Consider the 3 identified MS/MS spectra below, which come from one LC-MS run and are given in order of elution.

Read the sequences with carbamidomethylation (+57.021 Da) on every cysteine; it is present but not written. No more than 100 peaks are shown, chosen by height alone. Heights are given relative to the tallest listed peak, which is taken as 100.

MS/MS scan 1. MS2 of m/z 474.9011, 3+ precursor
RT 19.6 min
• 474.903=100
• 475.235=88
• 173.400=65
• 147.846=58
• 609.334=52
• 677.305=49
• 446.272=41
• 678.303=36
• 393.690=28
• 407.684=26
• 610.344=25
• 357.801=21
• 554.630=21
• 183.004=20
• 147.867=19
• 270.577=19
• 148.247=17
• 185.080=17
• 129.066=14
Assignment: RNYDGAHYLASR
Match probability: 90%
Next best: none found
Calculated mass: 1421.6800 Da; Explained intensity: 55%; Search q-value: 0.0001
Peak assignments:
b7++ 407.684
y4 446.272
precursor+++ 474.903
precursor+++ M+1 475.235
y5 609.334
b6 677.305
b6 M+1 678.303

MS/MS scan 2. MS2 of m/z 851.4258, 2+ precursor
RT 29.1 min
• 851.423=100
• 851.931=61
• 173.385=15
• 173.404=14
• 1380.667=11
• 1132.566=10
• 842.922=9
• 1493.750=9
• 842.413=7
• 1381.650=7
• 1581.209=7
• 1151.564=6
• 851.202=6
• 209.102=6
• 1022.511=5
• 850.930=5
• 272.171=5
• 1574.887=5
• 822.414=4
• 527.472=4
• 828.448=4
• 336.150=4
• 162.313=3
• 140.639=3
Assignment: HALTQEAAYLDDINK
Match probability: 90%
Next best: none found
Calculated mass: 1700.8370 Da; Explained intensity: 70%; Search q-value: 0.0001
Peak assignments:
b2 209.102
b8 822.414
precursor-H2O++ 842.413
precursor-NH3++ 842.922
precursor++ 851.423
precursor++ M+1 851.931
y9 1022.511
y10 1151.564
y12 1380.667
y13 1493.750

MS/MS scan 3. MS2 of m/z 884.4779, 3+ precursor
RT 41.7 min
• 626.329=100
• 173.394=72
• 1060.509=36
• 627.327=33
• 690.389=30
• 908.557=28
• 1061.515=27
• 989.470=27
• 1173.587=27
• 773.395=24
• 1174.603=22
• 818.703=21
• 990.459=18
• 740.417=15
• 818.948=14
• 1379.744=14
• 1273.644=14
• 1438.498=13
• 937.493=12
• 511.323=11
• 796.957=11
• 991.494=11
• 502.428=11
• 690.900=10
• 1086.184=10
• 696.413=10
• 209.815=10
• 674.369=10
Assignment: LLQGVGGALVAANSGAVIADTFPPEQR
Match probability: 90%
Next best: none found
Calculated mass: 2650.4079 Da; Explained intensity: 53%; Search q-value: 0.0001
Peak assignments:
b5 511.323
y5 626.329
y5 M+1 627.327
b8 696.413
y6 773.395
b10 908.557
y8 989.470
y9 1060.509
y9 M+1 1061.515
y10 1173.587
b16 1379.744

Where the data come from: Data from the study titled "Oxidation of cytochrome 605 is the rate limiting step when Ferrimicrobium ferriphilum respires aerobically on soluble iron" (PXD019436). Derived from Ferrimicrobium acidiphilum DSM 19497. The sample: run type: fraction series; strain: DSM 19497; material: cells; fraction: basic reverse phase fraction 06. The protein sample was treated with trypsin for digestion. Acquisition details: instrument Orbitrap Fusion, fragmentation HCD.